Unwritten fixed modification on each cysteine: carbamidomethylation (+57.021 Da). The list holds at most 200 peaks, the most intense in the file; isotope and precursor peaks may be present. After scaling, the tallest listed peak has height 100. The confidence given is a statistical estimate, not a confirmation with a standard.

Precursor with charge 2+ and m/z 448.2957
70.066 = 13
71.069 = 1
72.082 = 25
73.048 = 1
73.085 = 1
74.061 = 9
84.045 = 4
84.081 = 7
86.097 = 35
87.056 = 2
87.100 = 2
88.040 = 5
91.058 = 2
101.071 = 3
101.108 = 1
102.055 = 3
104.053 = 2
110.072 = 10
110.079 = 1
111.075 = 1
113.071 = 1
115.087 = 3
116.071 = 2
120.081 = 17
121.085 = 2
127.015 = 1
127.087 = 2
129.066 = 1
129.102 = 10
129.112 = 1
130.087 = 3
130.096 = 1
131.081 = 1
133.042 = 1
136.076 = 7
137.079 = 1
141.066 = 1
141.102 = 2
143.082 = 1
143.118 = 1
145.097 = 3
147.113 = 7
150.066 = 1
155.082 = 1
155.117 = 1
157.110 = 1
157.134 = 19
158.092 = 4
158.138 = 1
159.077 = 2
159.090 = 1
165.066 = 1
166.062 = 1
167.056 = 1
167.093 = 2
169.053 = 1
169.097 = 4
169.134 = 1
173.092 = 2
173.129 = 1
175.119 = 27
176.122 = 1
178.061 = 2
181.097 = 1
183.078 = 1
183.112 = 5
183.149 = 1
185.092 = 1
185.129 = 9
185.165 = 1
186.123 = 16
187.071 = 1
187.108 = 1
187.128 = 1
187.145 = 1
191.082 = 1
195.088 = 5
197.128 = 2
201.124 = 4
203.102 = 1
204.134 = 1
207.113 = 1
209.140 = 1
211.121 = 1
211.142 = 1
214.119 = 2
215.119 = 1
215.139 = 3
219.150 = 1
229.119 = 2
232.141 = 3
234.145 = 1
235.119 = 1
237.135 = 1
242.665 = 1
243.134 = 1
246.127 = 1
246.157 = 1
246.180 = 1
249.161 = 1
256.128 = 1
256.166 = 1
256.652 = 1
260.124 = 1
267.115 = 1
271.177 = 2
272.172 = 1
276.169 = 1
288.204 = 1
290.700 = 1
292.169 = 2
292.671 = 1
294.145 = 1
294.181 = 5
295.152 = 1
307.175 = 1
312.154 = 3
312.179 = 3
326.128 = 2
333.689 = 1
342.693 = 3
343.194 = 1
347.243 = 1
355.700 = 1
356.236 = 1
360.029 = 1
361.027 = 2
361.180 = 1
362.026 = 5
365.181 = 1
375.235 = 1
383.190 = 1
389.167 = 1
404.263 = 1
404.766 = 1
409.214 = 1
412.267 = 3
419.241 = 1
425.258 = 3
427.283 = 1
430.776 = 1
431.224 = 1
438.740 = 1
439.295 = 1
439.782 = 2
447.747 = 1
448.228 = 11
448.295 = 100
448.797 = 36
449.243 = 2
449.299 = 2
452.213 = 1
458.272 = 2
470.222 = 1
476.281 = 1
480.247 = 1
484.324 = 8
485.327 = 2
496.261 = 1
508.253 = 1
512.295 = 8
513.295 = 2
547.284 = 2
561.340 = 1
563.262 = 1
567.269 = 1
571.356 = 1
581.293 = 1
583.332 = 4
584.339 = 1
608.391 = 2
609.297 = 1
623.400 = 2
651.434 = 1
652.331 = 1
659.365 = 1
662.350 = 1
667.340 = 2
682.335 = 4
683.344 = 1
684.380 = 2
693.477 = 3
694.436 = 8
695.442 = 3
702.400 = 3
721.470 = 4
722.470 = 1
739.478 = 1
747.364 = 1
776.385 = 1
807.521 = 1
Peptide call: ALARPVLR
Posterior probability: 0.85
Elemental formula: C40H74N14O9; Calculated mass: 894.5763 Da; Precursor mass error: +0.6 ppm; From protein: ATPase, AAA family (MXAN_6610, Q1CXZ5); Protein positions: 306-313; Measured neutral mass: 894.577 Da
Fragment ions: 70.07: immonium P | 71.07: immonium P iso1 | 72.08: immonium V | 73.09: immonium V iso1 | 86.10: immonium L/I | 87.10: immonium L/I iso1 | 129.11: immonium R | 157.11: y(1)-H2O | 157.13: a(2) | 158.09: y(1)-NH3 | 158.14: a(2) iso1 | 169.13: int PV-CO | 175.12: y(1) | 176.12: y(1) iso1 | 185.13: b(2) | 197.13: int PV | 242.67: y(4)^2 | 246.16: b(5)-H2O^2 | 256.17: b(3) | 271.18: y(2)-NH3 | 288.20: y(2) | 356.24: y(6)^2 | 404.26: y(7)-NH3^2 | 412.27: b(4) | 439.30: parent-H2O^2 | 439.78: parent-NH3^2 | 448.30: parent^2 | 448.80: parent^2 iso1 | 449.30: parent^2 iso2 | 484.32: y(4) | 485.33: y(4) iso1 | 608.39: b(6) | 623.40: y(5)-NH3 | 693.48: a(7) | 694.44: y(6)-NH3 | 695.44: y(6)-NH3 iso1 | 721.47: b(7) | 722.47: b(7) iso1 | 807.52: y(7)-NH3

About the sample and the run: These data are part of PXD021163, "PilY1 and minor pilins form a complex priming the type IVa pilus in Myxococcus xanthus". Sample species: Myxococcus xanthus DK 1622. Conditions of this sample: strain: DK1622 derivative. Protease for the digest: trypsin. Run on Q Exactive.